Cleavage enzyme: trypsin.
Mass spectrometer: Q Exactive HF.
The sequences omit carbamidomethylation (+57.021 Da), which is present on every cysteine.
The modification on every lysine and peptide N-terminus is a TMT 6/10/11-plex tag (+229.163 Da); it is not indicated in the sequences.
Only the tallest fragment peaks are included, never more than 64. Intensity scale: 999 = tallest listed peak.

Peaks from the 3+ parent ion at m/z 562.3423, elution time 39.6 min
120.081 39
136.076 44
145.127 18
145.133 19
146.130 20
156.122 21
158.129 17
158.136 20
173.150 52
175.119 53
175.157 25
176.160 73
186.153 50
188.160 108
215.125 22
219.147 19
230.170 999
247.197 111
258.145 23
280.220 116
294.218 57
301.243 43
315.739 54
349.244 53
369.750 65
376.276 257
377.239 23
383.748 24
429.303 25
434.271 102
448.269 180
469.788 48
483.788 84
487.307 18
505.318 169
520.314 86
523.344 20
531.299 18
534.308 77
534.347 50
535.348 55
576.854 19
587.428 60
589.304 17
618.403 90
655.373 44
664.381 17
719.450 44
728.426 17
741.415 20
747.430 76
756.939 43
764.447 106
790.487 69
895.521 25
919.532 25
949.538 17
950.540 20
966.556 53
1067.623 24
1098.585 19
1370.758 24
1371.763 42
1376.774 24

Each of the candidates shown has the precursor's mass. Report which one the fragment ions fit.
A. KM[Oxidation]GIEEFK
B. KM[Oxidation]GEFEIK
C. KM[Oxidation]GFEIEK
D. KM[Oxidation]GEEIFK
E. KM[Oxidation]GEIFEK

C, namely KM[Oxidation]GFEIEK. Totals of matched b and y ions: 6 for A, 7 for B, 10 for C, 6 for D and 6 for E.

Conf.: fairly high
Peaks accounted for:
m/z 376.276: y1
m/z 505.318: y2
m/z 618.403: y3
m/z 747.430: y4
m/z 1098.585: y7
m/z 587.428: b1
m/z 294.218: b1^2
m/z 469.788: b4^2
m/z 534.308: b5^2
m/z 655.373: b7^2
m/z 487.307: y2-H2O
m/z 120.081: imm(F)
m/z 230.170: tag ion